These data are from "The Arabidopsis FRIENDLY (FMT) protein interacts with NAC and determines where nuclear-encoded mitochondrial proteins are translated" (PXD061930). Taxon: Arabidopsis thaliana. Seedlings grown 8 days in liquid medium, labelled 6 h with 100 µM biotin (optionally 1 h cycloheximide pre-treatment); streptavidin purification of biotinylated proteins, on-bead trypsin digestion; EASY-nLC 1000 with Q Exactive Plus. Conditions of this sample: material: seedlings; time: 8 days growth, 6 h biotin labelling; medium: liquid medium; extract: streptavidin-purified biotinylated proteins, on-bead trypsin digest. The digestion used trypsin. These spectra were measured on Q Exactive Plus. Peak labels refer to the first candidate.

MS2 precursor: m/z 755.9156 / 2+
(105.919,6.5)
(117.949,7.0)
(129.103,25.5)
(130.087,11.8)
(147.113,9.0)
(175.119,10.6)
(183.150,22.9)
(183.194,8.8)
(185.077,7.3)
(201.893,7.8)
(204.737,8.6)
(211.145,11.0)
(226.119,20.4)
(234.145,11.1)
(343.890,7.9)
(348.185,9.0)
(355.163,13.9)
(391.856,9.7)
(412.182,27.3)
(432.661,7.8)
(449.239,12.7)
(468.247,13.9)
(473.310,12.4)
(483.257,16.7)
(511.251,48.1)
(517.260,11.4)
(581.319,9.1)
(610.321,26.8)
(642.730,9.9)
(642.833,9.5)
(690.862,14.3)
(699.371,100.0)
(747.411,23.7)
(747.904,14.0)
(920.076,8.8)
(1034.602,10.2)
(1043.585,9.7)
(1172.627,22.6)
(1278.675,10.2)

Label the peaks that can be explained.
y1-H2O = 129.103, y1-NH3 = 130.087, y1 = 147.113, a2 = 183.150, b2 = 211.145, internal-PQ = 226.119, y2 = 234.145, y3 = 348.185, internal-PQE = 355.163, y4 = 449.239, b4 = 468.247, y12-NH3++ = 690.862, y12++ = 699.371, y9 = 1043.585, y10 = 1172.627

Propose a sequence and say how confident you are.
{"LPQEIERPVTNSK": "99%"}

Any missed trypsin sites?
No, none.

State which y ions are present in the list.
y1, y2, y3, y4, y9, y10 and y12.

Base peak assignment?
At m/z 699.371 the ion is y12++, which denotes the last 12 residues (PQEIERPVTNSK), charge 2+.

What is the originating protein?
Phragmoplastin DRP1E (DRP1E, Q9FNX5), residues 501 to 513 (other genes whose proteins hold it: 2).